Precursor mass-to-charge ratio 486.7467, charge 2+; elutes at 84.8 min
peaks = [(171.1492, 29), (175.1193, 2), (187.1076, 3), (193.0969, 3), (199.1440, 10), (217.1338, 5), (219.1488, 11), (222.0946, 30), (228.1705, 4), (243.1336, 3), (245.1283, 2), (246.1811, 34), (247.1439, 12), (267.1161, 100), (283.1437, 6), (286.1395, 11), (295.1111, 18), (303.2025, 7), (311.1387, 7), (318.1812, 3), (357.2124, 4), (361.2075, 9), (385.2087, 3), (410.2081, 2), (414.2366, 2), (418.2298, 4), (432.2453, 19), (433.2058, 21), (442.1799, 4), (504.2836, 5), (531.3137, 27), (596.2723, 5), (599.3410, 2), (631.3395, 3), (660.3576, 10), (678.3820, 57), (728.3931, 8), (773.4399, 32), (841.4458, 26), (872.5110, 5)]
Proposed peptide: MYFVADVK (99%)
Mass error: +0.2 ppm; Intensity explained: 69%; Bonds covered: 6 of 7; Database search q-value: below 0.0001; Protein match: Ferredoxin oxidoreductase 2 subunit ForD (forD2, O67232); Location: 1-8; Taxon: Aquifex aeolicus; Neutral mass: 971.479 Da
Assigned peaks: {"a2": 267.1161, "y6": 678.3820, "y2": 246.1811, "y5": 531.3137, "y7": 841.4458, "int. FVAD": 433.2058, "y4": 432.2453, "b2": 295.1111, "int. FV": 247.1439, "int. FV-CO": 219.1488, "int. VAD": 286.1395, "y3": 361.2075, "int. YF": 311.1387, "int. YF-CO": 283.1437, "b3": 442.1799, "y2-H2O": 228.1705, "int. VADV": 385.2087, "int. FVA": 318.1812, "int. YFV": 410.2081, "y4-H2O": 414.2366}

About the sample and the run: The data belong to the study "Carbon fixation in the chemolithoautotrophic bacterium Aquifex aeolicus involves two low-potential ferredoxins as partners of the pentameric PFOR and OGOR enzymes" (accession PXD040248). Sample source (organism): Aquifex aeolicus. Experimental condition: strain: VF5; material: cells; medium: SME mineral medium with thiosulfate under H2/CO2; time: late exponential phase; extract: total protein extract (5% SDS), S-Trap digestion. Proteins were cut into peptides with trypsin. MS/MS on Q Exactive, fragmentation by HCD.